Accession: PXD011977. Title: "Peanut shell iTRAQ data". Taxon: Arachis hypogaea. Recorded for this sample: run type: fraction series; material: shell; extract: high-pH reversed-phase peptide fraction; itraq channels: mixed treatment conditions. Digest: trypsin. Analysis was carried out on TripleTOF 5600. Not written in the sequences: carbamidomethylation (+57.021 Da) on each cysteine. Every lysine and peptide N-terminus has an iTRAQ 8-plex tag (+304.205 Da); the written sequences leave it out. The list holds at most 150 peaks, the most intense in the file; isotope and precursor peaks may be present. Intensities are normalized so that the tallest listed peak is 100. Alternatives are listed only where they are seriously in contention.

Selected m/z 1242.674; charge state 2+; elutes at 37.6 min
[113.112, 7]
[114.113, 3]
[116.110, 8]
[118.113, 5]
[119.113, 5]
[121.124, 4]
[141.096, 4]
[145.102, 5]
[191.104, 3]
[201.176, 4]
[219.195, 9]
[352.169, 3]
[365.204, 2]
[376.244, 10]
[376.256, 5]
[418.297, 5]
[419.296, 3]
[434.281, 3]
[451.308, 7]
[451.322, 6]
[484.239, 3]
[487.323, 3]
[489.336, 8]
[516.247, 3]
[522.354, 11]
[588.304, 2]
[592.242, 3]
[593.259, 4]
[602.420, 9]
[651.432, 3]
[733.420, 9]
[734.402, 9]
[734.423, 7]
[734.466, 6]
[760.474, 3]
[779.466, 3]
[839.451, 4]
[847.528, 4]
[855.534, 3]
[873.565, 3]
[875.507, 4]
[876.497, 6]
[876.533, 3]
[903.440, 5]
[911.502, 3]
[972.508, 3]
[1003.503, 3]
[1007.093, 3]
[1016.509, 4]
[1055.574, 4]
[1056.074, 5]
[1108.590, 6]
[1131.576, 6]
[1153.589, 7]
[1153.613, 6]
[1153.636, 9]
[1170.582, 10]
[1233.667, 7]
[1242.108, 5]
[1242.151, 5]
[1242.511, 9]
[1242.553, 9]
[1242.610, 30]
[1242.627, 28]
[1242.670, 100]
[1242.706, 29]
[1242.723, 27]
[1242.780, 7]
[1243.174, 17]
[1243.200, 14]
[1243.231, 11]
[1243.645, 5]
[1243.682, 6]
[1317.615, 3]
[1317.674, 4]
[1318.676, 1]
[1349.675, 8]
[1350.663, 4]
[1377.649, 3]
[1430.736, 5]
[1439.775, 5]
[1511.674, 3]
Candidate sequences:
- AIIGTIGDVDSYQLPDAK [99%]
Elemental formula: C97[13C]14H182N26[15N]2O35; Bond coverage: 9 of 17; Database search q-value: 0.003; Neutral mass: 2483.333 Da; Order not shown by the fragments: G4-T5, G7-D8, V9-Q13, L14-D16
Assigned peaks: 113.11 = reporter, 114.11 = reporter, 116.11 = reporter, 118.11 = reporter, 119.11 = reporter, 376.24 = b1, 451.32 = y1, 489.34 = b2, 522.35 = y2, 602.42 = b3, 760.47 = b5, 847.53 = y5, 873.57 = b6, 1233.67 = p-H2O++, 1242.71 = p++, 1439.78 = y10